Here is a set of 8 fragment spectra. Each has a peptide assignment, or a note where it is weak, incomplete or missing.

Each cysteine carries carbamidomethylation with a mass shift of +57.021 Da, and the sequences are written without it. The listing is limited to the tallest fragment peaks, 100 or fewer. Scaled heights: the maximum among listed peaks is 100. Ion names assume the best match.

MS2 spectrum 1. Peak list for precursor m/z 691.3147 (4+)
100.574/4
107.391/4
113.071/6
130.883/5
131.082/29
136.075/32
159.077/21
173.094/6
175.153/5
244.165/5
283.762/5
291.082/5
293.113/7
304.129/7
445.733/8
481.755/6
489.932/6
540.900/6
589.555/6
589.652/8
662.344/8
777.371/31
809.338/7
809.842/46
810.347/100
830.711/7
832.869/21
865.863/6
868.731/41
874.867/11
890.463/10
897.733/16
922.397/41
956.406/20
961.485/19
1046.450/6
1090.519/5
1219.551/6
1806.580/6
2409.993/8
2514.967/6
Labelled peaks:
662.344 y5
777.371 y6 +D
890.463 y7 +L
445.733 y7²⁺
961.485 y8 +A
1090.519 y9 +E
832.869 y14²⁺
868.731 y23³⁺
897.733 y24³⁺ +S
159.077 b2 +AS
131.082 a2
Proposed sequence: ASN[Deamidated]GNARPETVTNDDEEALDEETKR - 75%; ASNGN[Deamidated]ARPETVTNDDEEALDEETKR - 15%
The site of the modification is ambiguous.

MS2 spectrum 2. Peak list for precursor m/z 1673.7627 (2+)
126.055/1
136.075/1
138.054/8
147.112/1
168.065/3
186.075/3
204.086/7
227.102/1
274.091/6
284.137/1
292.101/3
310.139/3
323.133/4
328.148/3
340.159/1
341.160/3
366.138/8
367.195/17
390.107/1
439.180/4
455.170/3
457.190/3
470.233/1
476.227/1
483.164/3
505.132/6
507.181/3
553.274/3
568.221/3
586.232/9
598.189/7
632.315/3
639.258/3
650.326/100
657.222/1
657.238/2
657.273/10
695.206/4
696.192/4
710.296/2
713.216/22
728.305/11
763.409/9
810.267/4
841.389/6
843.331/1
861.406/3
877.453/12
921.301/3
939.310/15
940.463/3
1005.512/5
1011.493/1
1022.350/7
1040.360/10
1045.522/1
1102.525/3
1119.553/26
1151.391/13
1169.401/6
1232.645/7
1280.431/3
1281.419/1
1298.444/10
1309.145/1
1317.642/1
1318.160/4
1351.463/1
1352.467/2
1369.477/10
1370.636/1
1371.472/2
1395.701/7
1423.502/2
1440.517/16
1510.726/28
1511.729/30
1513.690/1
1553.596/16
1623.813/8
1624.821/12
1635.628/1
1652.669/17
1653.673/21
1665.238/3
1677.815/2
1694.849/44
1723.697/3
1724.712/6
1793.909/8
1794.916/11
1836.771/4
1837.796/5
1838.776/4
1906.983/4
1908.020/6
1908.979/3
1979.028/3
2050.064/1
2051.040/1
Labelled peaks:
147.112 y1 +K
367.195 y3 +GY
553.274 y4 +W
650.326 y5 +P
763.409 y6 +L
877.453 y7 +N
1005.512 y8 +Q
1119.553 y9 +N
1232.645 y10 +I
1395.701 y11 +Y
1510.726 y12 +D
1623.813 y13 +I
1694.849 y14 +A
1793.909 y15 +V
1906.983 y16 +L
1317.642 y23²⁺
323.133 b3 +[Gln->pyro-Glu]-QPN
483.164 b4 +C
598.189 b5 +D
713.216 b6 +D
810.267 b7 +P
939.310 b8 +E
1040.360 b9 +T
1169.401 b10 +E
1298.444 b11 +E
1369.477 b12 +A
1440.517 b13 +A
1553.596 b14 +L
1652.669 b15 +V
1723.697 b16 +A
1836.771 b17 +I
1102.525 y9-NH3
1677.815 y14-NH3
1309.145 y23-NH3²⁺
695.206 b6-H2O
696.192 b6-NH3
921.301 b8-H2O
1022.350 b9-H2O
1151.391 b10-H2O
1280.431 b11-H2O
1281.419 b11-NH3
1351.463 b12-H2O
1423.502 b13-NH3
1635.628 b15-NH3
455.170 a4
1665.238 prec-NH3²⁺
227.102 internal PE
284.137 internal PW
310.139 internal PET-H2O
328.148 internal PET
341.160 internal PWG
390.107 internal NCD
457.190 internal PETE
470.233 internal INQN
505.132 internal NCDD
586.232 internal PETEE
657.273 internal PETEEA
136.075 Y immonium
1511.729 y12 M+1
1624.821 y13 M+1
1653.673 b15 M+1
1724.712 b16 M+1
1794.916 y15 M+1
Proposed sequence: [Gln->pyro-Glu]-QPNCDDPETEEAALVAIDYINQNLPWGYK - 99%
Bonds covered: 25 of 28 | Residues whose order the peaks leave open: Q1-N3, G27-Y28

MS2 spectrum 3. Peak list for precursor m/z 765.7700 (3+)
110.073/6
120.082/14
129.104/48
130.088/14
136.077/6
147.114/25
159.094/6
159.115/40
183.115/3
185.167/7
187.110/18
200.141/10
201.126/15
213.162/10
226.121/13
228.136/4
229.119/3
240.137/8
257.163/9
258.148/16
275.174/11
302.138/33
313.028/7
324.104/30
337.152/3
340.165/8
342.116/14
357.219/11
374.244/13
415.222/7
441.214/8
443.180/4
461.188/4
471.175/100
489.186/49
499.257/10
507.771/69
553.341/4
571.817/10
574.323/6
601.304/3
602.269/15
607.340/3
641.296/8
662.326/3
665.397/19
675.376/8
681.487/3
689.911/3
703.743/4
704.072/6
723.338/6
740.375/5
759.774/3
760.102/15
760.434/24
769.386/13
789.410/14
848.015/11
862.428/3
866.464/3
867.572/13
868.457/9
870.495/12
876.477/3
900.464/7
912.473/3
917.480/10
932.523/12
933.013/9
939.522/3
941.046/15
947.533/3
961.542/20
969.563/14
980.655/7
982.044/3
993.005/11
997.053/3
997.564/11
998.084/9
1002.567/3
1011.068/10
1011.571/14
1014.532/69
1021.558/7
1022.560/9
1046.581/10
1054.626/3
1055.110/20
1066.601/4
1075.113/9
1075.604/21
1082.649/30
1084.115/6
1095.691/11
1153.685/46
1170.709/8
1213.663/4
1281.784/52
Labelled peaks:
147.114 y1 +K
275.174 y2 +Q
374.244 y3 +V
574.323 y5 +AE
675.376 y6 +T
789.410 y7 +N
917.480 y8 +Q
1014.532 y9 +P
507.771 y9²⁺
571.817 y10²⁺ +K
1213.663 y11 +A
607.340 y11²⁺
848.015 y15²⁺
941.046 y16²⁺ +W
665.397 y17³⁺ +I
1055.110 y18²⁺ +D
703.743 y18³⁺
187.110 b2 +SV
302.138 b3 +D
415.222 b4 +I
601.304 b5 +W
870.495 b7 +LR
969.563 b8 +V
1082.649 b9 +L
1153.685 b10 +A
1281.784 b11 +K
689.911 b12²⁺ +P
961.542 b17²⁺
1011.068 b18²⁺ +V
1075.113 b19²⁺ +Q
129.104 y1-H2O
130.088 y1-NH3
257.163 y2-H2O
258.148 y2-NH3
357.219 y3-NH3
900.464 y8-NH3
499.257 y9-NH3²⁺
932.523 y16-NH3²⁺
1046.581 y18-NH3²⁺
1002.567 b18-NH3²⁺
1066.601 b19-NH3²⁺
159.115 a2
759.774 prec-H2O³⁺
760.102 prec-NH3³⁺
185.167 internal VL-CO
200.141 internal AK
201.126 internal DI-CO
213.162 internal VL
226.121 internal PQ
228.136 internal VQ
229.119 internal DI
340.165 internal PQN
441.214 internal PQNT
641.296 internal PQNTAE
159.094 W immonium
704.072 y18³⁺ M+1
760.434 prec-NH3³⁺ M+1
1011.571 b18²⁺ M+1
Proposed sequence: SVDIWLRVLAKPQNTAEVQK - 99%
Bonds covered: 16 of 19 | Residues whose order the peaks leave open: S1-V2, L6-R7, A16-E17

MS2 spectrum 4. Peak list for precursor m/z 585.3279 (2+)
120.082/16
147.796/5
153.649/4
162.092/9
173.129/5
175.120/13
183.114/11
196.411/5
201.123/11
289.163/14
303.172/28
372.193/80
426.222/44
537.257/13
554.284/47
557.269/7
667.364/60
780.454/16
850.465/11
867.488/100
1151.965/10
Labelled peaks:
175.120 y1 +R
289.163 y2 +N
426.222 y3 +H
554.284 y4 +Q
667.364 y5 +L
780.454 y6 +L
867.488 y7 +S
303.172 b2 +[Acetyl]-FI
537.257 y4-NH3
850.465 y7-NH3
372.193 b3-H2O
162.092 a1
173.129 internal IS-CO
183.114 internal IS-H2O
201.123 internal IS
120.082 F immonium
Proposed sequence: [Acetyl]-FISLLQHNR - 99%
Bonds covered: 7 of 8 | Residues whose order the peaks leave open: F1-I2

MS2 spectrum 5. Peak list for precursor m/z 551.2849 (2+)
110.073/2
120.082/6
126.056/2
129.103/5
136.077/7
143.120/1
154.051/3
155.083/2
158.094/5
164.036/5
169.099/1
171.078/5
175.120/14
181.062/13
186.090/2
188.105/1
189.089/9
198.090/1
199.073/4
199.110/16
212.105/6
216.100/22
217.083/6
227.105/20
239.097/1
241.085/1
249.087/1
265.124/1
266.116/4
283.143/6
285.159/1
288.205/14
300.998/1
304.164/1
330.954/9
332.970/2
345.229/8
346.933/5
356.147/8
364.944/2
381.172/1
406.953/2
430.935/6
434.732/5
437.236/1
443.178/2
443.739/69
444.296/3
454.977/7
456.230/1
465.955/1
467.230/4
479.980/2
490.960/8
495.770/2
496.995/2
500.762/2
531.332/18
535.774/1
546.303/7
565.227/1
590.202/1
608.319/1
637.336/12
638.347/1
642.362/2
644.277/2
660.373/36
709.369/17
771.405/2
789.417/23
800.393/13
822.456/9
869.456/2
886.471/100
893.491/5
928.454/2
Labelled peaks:
175.120 y1 +R
288.205 y2 +L
345.229 y3 +G
444.296 y4 +V
531.332 y5 +S
660.373 y6 +E
789.417 y7 +E
886.471 y8 +P
443.739 y8²⁺
216.100 b2 +SQ
158.094 y1-NH3
642.362 y6-H2O
771.405 y7-H2O
434.732 y8-H2O²⁺
198.090 b2-H2O
199.073 b2-NH3
188.105 a2
285.159 a3
189.089 internal ES-CO
199.110 internal PE-CO
217.083 internal ES
227.105 internal PE
356.147 internal PEE
443.178 internal PEES
Proposed sequence: SQPEESVGLR - 99%
Bonds covered: 8 of 9 | Residues whose order the peaks leave open: S1-Q2

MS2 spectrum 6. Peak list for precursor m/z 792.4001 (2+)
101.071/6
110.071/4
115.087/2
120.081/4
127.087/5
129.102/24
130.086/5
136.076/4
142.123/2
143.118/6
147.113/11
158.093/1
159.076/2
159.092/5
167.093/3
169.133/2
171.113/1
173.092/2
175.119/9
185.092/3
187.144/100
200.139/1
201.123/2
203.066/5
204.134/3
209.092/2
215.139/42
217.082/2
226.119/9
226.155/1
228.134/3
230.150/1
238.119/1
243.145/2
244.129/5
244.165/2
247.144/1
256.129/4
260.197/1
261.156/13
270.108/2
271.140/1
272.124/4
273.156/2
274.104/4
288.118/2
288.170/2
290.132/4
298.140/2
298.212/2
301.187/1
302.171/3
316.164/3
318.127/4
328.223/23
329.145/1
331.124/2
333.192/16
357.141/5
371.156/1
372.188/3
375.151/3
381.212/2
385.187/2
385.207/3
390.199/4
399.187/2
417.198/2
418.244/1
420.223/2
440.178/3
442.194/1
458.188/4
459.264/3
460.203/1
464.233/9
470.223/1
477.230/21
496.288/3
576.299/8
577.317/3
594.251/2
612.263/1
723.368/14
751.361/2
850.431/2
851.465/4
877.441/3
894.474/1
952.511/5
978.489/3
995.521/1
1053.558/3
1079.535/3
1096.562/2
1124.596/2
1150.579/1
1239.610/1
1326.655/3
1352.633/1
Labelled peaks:
147.113 y1 +K
261.156 y2 +N
390.199 y3 +E
477.230 y4 +S
576.299 y5 +V
723.368 y6 +F
851.465 y7 +K
952.511 y8 +T
1053.558 y9 +T
1124.596 y10 +A
1326.655 y12 +SD
460.203 b4
129.102 y1-H2O
130.086 y1-NH3
243.145 y2-H2O
244.129 y2-NH3
372.188 y3-H2O
442.194 b4-H2O
230.150 a2
270.108 internal DAT-H2O
274.104 internal SDA
288.118 internal DAT
331.124 internal SEN
375.151 internal SDAT
120.081 F immonium
Proposed sequence: [Carbamyl]-TLSDATTKFVSENK - 95%; TLSDATTK[Carbamyl]FVSENK - 5%
The site of the modification is ambiguous.
Bonds covered: 11 of 13 | Residues whose order the peaks leave open: T1-L2, S3-D4

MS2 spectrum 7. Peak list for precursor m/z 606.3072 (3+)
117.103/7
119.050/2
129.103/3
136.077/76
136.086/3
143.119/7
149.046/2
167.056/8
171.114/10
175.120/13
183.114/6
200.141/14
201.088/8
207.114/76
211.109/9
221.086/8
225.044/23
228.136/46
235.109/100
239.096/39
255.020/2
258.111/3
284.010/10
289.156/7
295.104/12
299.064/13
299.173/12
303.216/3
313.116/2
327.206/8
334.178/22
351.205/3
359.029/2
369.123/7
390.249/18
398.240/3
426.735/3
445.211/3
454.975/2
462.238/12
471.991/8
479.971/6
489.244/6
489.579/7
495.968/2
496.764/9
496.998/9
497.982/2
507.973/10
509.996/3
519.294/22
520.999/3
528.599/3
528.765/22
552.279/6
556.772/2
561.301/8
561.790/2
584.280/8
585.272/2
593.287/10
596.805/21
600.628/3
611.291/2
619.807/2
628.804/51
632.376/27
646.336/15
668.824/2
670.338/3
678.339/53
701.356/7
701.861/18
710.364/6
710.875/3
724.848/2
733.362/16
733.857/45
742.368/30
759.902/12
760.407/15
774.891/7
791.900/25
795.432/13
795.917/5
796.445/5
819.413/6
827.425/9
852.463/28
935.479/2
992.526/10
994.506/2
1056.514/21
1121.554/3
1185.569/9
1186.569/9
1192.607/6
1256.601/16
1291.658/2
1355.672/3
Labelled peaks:
175.120 y1 +R
303.216 y2 +K
390.249 y3 +S
519.294 y4 +E
632.376 y5 +L
852.463 y7 +GY
426.735 y7²⁺
1056.514 y9 +GM[Oxidation]
528.765 y9²⁺
1185.569 y10 +E
593.287 y10²⁺
1256.601 y11 +A
628.804 y11²⁺
1355.672 y12 +V
678.339 y12²⁺
742.368 y13²⁺ +Q
791.900 y14²⁺ +V
827.425 y15²⁺ +A
235.109 b2 +YA
334.178 b3 +V
462.238 b4 +Q
561.301 b5 +V
992.526 y9-CH4SO
496.764 y9-CH4SO²⁺
584.280 y10-H2O²⁺
1192.607 y11-CH4SO
596.805 y11-CH4SO²⁺
646.336 y12-CH4SO²⁺
733.362 y13-H2O²⁺
733.857 y13-NH3²⁺
759.902 y14-CH4SO²⁺
445.211 b4-NH3
207.114 a2
600.628 prec-NH3³⁺
143.119 internal AV-CO
171.114 internal AV
200.141 internal VQ-CO
201.088 internal AE
228.136 internal VQ
258.111 internal AEG
299.173 internal AVQ
327.206 internal VQV
398.240 internal AVQV
136.077 Y immonium
760.407 y14-CH4SO²⁺ M+1
1186.569 y10 M+1
Proposed sequence: YAVQVAEGM[Oxidation]GYLESKR - 99%
Bonds covered: 13 of 15 | Residues whose order the peaks leave open: G8-M9, G10-Y11

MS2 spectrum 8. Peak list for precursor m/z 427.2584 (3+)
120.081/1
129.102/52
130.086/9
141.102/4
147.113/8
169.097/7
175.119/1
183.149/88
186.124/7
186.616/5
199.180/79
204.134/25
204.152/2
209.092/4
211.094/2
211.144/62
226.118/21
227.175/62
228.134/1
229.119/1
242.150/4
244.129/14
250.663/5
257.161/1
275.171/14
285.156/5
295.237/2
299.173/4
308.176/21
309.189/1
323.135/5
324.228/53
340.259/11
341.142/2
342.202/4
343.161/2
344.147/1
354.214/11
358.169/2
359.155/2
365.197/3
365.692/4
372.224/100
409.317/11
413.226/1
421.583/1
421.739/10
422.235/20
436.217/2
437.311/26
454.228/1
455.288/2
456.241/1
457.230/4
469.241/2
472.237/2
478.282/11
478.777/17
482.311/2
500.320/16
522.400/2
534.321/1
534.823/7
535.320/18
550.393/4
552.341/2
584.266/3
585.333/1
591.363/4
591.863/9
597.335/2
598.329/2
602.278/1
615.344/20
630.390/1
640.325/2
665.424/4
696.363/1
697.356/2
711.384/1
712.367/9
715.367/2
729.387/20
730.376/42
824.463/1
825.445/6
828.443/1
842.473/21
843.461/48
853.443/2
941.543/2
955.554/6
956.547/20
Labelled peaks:
147.113 y1 +K
204.134 y2 +G
275.171 y3 +A
372.224 y4 +P
186.616 y4²⁺
500.320 y5 +K
250.663 y5²⁺
615.344 y6 +D
308.176 y6²⁺
730.376 y7 +N[Deamidated]
365.692 y7²⁺
843.461 y8 +L
422.235 y8²⁺
956.547 y9 +L
478.777 y9²⁺
535.320 y10²⁺ +L
591.863 y11²⁺ +L
211.144 b2 +PL
324.228 b3 +L
437.311 b4 +L
550.393 b5 +L
665.424 b6 +N[Deamidated]
129.102 y1-H2O
130.086 y1-NH3
186.124 y2-H2O
257.161 y3-H2O
354.214 y4-H2O
242.150 y5-NH3²⁺
597.335 y6-H2O
299.173 y6-H2O²⁺
712.367 y7-H2O
825.445 y8-H2O
413.226 y8-H2O²⁺
183.149 a2
409.317 a4
522.400 a5
421.583 prec-NH3³⁺
141.102 internal PA-CO
169.097 internal PA
199.180 internal LL-CO
226.118 internal PAG
227.175 internal LL
229.119 internal LN[Deamidated]
244.129 internal DK
340.259 internal LLL
342.202 internal LLN[Deamidated]
344.147 internal LN[Deamidated]D
359.155 internal N[Deamidated]DK
455.288 internal LLLN[Deamidated]
457.230 internal LLN[Deamidated]D
472.237 internal LN[Deamidated]DK
Proposed sequence: PLLLLN[Deamidated]DKPAGK - 99%
Bonds covered: 11 of 11 | Residues whose order the peaks leave open: none

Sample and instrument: In terms of species, the sample is from Homo sapiens. Enzyme used for proteolysis: trypsin. Acquired with HCD fragmentation.